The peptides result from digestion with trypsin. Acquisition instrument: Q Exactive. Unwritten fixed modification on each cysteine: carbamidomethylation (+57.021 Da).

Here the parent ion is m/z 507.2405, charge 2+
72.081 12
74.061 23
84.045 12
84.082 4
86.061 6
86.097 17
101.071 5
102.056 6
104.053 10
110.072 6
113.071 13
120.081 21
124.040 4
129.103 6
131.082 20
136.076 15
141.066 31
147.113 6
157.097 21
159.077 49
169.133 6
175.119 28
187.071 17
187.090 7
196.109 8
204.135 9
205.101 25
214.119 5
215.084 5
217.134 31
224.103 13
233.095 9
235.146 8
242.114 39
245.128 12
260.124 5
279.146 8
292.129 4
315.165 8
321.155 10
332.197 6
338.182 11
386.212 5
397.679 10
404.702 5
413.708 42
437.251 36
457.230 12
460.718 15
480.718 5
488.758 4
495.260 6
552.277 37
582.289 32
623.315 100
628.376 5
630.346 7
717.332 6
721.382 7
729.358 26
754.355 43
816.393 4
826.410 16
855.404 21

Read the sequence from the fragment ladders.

Since the precursor at m/z 507.2405 has charge 2+, its neutral mass is 1012.466 Da.

y series, reading in from the C-terminus, initial value water plus a proton (19.018):
y1 175.119: +156.101 = R
y2 338.182: +163.063 = Y
y3 437.251: +99.069 = V
y4 552.277: +115.026 = D
y5 623.315: +71.038 = A
y6 754.355: +131.040 = M
y7 855.404: +101.049 = T
Going from the last y ion to the whole peptide (MH+): 158.07 = a gap consistent with A + S, or G + T

Here is the b series, read from the N-terminus and starting from a proton (1.007):
b2 159.077: +158.070 = a gap consistent with A + S, or G + T
b3 260.124: +101.047 = T

Putting the steps together: [158.070 Da]TMADVYR. This is not a full sequence.

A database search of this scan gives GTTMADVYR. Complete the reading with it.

GT accounts for the 158.070 gap (calc. 158.069).
The peptide's calculated mass is 1012.465 Da.

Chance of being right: 0.99
What each peak is: 72.081 = immonium V, 74.061 = immonium T, 104.053 = immonium M, 131.082 = a2, 136.076 = immonium Y, 141.066 = b2-H2O, 159.077 = b2, 175.119 = y1, 187.071 = AD internal, 205.101 = TM-CO internal, 215.084 = TM-H2O internal, 233.095 = TM internal, 242.114 = b3-H2O, 260.124 = b3, 321.155 = y2-NH3, 338.182 = y2, 437.251 = y3, 552.277 = y4, 623.315 = y5, 754.355 = y6, 855.404 = y7